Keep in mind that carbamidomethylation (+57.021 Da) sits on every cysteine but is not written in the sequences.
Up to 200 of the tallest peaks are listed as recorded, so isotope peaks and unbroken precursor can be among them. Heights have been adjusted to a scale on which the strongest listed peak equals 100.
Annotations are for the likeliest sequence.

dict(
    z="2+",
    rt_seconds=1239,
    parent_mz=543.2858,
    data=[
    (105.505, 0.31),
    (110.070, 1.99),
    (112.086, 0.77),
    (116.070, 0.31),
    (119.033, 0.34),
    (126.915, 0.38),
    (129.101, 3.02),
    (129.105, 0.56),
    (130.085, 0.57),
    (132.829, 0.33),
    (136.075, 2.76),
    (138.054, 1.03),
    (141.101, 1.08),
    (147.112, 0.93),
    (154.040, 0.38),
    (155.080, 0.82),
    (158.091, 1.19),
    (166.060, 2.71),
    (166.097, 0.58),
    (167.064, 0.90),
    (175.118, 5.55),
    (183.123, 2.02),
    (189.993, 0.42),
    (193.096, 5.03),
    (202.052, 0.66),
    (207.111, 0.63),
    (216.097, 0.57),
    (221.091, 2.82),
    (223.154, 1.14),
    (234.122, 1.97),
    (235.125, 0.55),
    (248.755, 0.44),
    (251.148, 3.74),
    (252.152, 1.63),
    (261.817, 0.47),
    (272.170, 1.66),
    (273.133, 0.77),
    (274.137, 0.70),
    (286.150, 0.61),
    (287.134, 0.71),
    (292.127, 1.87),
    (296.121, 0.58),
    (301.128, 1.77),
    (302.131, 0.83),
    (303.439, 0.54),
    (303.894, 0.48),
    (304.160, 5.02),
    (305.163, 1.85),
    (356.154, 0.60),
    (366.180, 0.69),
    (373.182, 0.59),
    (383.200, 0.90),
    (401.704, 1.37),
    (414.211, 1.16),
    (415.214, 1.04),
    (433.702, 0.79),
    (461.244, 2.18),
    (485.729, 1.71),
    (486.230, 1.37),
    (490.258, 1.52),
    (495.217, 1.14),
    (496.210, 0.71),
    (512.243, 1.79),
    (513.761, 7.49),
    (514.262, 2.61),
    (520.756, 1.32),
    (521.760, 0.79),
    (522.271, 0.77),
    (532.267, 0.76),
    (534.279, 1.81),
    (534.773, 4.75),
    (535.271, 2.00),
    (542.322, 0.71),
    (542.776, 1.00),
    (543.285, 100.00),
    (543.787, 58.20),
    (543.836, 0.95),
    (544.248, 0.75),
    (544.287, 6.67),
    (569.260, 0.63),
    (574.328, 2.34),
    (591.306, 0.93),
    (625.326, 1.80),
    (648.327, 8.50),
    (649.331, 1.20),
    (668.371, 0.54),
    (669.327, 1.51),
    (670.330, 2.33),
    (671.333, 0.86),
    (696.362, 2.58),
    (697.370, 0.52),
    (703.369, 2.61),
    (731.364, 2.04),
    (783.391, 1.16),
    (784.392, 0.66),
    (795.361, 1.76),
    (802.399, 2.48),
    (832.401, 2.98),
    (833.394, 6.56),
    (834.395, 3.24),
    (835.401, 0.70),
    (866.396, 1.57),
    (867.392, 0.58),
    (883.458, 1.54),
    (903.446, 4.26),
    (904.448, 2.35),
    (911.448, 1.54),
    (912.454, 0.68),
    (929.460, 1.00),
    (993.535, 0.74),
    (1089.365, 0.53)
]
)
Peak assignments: 543.285 p++, 543.787 p++ iso1, 544.287 p++ iso2, 175.118 y1, 304.160 b5-H2O++, 534.773 p-NH3++, 903.446 y8, 832.401 y7, 703.369 y6, 696.362 b6, 904.448 y8 iso1, 574.328 y5, 461.244 y4, 183.123 b1, 535.271 p-NH3++ iso1, 534.279 p-H2O++, 625.326 b5, 512.243 b4, 883.458 a8, 911.448 b8, 158.091 y1-NH3, 783.391 b7, 495.217 b4-NH3, 383.200 b3, 112.086 Imm-R-NH3, 287.134 internal-ASQ, 366.180 b3-NH3, 912.454 b8 iso1, 784.392 b7 iso1, 286.150 y2-NH3, 373.182 y3-NH3, 668.371 a6, 697.370 b6 iso1
Interpretation: [+26.0157]-RAEEIASQR
Estimated confidence: good
PTMs: an acetaldehyde adduct on the N-terminus
Calculated mass: 1084.5625 Da
Mass error: -5.0 ppm
Bonds covered: 8 of 8
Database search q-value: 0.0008

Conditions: The material is from Flavobacterium johnsoniae UW101. Sample conditions: strain: UW101; material: soluble fraction; extract: SDS-PAGE gel bands, trypsin digest. Proteolytic enzyme: trypsin. The experiment used Orbitrap Fusion Lumos as its mass spectrometer.